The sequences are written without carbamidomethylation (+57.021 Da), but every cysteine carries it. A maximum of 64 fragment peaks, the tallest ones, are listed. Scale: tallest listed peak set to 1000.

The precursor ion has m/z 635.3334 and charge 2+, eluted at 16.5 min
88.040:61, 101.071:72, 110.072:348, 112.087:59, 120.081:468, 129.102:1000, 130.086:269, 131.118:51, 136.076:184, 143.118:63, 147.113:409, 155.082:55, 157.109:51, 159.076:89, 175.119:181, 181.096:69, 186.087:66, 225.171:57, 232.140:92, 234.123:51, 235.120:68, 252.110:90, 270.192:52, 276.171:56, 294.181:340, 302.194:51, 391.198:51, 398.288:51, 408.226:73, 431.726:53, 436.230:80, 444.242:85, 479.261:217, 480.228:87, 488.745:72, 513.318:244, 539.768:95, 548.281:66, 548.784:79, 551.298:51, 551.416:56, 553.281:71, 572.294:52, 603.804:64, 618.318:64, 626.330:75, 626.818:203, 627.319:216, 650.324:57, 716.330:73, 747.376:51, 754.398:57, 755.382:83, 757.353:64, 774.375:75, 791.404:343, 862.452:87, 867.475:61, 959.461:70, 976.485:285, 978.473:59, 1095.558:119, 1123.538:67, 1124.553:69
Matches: {"RIKDYDANFK": "confident"}
Error: +0.7 ppm; Explained intensity: 70%; Species: Homo sapiens; Order taken from the database: R1-I2, Y5-D6
Labelled peaks: 88.04 -> immonium D; 112.09 -> immonium R-NH3; 120.08 -> immonium F; 129.10 -> y1-H2O; 130.09 -> y1-NH3; 136.08 -> immonium Y; 147.11 -> y1; 186.09 -> int(AN); 270.19 -> b2; 276.17 -> y2-H2O; 294.18 -> y2; 391.20 -> y3-NH3; 398.29 -> b3; 408.23 -> y3; 431.73 -> b7++; 479.26 -> y4; 480.23 -> b8-NH3++; 488.75 -> b8++; 513.32 -> b4; 548.28 -> y9-H2O++; 548.78 -> y9-H2O++ 13C; 553.28 -> b9-H2O++; 626.33 -> p-H2O++; 626.82 -> p-NH3++; 627.32 -> p-NH3++ 13C; 757.35 -> y6; 774.38 -> b6-NH3; 791.40 -> b6; 862.45 -> b7; 959.46 -> b8-NH3; 976.49 -> b8; 1095.56 -> y9-H2O; 1123.54 -> b9

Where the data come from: Material from Homo sapiens was analysed. The sample: strain: HEK293T; material: cells; treatment: paclitaxel (mitotic arrest); time: mitosis; medium: DMEM with 10% fetal bovine serum; extract: anti-FLAG immunoprecipitation, in-gel digest. Cleaved with trypsin. Acquired on Q Exactive HF with HCD.